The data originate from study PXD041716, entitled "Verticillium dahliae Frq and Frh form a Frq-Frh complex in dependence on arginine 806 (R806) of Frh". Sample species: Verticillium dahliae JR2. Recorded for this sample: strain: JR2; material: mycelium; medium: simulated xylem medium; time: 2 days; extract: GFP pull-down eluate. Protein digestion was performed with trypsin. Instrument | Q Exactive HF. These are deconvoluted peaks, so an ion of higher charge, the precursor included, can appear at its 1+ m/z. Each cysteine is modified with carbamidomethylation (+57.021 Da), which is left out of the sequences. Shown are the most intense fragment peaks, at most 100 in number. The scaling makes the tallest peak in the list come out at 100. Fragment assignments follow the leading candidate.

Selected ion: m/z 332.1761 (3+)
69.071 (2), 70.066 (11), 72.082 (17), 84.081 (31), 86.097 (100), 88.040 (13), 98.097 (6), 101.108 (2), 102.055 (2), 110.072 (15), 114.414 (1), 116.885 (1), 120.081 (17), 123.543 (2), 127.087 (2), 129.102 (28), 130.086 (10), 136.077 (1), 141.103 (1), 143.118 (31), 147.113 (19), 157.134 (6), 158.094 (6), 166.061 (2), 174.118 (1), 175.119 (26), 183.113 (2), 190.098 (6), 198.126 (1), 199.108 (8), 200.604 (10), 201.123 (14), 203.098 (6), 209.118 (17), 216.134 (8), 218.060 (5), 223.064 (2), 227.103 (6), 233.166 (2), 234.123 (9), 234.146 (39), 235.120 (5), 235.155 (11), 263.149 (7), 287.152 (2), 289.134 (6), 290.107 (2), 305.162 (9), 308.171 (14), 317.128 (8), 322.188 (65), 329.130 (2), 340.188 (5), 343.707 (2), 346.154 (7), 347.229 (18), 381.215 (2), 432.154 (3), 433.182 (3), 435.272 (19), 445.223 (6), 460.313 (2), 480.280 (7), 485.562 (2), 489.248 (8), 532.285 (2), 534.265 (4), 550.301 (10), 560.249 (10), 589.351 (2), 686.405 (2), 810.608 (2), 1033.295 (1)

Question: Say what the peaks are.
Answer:
m/z 175.119: y1 +R
m/z 322.188: y2 +F
m/z 435.272: y3 +I
m/z 550.301: y4 +D
m/z 289.134: b2 +KC
m/z 346.154: b3 +G
m/z 445.223: b4 +V
m/z 560.249: b5 +D
m/z 158.094: y1-NH3
m/z 305.162: y2-NH3
m/z 532.285: y4-H2O
m/z 329.130: b3-NH3
m/z 101.108: a1
m/z 218.060: int(CG)
m/z 317.128: int(CGV)
m/z 432.154: int(CGVD)
m/z 72.082: immonium V
m/z 84.081: immonium K-NH3
m/z 86.097: immonium L/I
m/z 88.040: immonium D
m/z 120.081: immonium F

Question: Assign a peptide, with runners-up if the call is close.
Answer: KCGVDIFR (99%)